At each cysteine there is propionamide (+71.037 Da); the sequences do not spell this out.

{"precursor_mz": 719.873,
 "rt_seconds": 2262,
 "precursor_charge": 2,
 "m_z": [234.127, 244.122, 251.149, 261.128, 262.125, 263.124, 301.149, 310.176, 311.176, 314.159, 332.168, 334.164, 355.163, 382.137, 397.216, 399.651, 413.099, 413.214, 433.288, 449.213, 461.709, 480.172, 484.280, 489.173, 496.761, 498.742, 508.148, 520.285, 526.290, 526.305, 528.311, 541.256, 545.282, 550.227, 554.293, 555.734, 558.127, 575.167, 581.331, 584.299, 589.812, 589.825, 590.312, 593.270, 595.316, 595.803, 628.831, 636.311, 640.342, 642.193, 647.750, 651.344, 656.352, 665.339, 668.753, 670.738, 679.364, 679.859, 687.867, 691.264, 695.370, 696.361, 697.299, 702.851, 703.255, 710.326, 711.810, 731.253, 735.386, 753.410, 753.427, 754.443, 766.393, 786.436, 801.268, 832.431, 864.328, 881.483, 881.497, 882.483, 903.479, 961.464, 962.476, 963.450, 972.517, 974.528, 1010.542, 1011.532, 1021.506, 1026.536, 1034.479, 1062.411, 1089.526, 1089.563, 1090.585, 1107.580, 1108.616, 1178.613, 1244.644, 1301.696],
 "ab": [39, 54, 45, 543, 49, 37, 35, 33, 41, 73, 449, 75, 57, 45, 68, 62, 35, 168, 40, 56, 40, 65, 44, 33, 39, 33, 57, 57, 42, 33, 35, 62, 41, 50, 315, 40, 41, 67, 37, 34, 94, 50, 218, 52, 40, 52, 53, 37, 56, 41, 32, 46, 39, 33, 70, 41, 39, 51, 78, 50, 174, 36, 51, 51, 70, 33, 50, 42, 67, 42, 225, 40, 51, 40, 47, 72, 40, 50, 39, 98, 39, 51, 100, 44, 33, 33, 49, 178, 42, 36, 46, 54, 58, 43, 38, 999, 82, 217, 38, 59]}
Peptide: M[+15.9949]LAPEGALNIHEK
How sure: 99%
Share of listed intensity explained: 45%; Backbone bonds with an ion: 8 of 12; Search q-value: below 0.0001
Marked peaks: [(251.149, "int. IH"), (261.128, "b2"), (314.159, "b3-H2O"), (332.168, "b3"), (355.163, "int. APEG"), (413.214, "y3"), (496.761, "y9-H2O++"), (526.305, "y4"), (545.282, "y10-H2O++"), (554.293, "y10++"), (589.812, "y11++"), (640.342, "y5"), (753.427, "y6"), (881.483, "y8"), (1010.542, "y9"), (1026.536, "b10"), (1089.563, "y10-H2O"), (1107.580, "y10"), (1178.613, "y11")]

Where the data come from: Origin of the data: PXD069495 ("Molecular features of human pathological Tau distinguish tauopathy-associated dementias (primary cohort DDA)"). Biological source: Homo sapiens. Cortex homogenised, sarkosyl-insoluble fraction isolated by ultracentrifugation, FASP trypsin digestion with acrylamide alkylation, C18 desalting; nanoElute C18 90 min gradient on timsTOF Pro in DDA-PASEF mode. Cleavage enzyme: trypsin. The peptides were measured on timsTOF Pro.